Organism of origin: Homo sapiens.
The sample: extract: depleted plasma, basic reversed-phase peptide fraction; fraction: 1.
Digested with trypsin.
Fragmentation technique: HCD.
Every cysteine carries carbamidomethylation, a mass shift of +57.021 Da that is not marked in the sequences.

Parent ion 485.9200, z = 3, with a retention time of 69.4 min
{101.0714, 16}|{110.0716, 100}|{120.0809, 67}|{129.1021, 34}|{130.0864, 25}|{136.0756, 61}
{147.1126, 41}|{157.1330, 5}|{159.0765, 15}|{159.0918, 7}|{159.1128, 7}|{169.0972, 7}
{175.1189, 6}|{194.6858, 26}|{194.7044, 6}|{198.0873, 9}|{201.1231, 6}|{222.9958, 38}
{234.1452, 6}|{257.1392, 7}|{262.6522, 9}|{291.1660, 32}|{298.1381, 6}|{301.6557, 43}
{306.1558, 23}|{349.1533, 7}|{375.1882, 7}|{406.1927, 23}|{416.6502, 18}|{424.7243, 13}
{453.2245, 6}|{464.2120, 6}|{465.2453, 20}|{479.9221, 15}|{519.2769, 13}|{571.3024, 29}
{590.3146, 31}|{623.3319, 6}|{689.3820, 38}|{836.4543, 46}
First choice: QSVPAHFVALN(deam)GSK
Estimated probability: 90%
Precursor mass error: -9.3 ppm | Protein match: Complement C2 (C2, P06681) | Position in protein: 611-624 | Order taken from the database: Q1-V3, P4-H6
Explained peaks: 101.0714 a1, 110.0716 imm(H), 120.0809 imm(F), 129.1021 y1-18, 130.0864 y1-17, 147.1126 y1, 169.0972 internal-PA, 198.0873 b2-18, 234.1452 y2, 291.1660 y3, 298.1381 b3-17, 301.6557 b6-18(2+), 306.1558 internal-PAH, 375.1882 b7-18(2+), 406.1927 y4, 424.7243 b8-18(2+), 453.2245 internal-PAHF, 465.2453 b5-18, 479.9221 prec-18(3+), 519.2769 y5, 571.3024 y11(2+), 590.3146 y6, 623.3319 internal-PAHFVA, 689.3820 y7, 836.4543 y8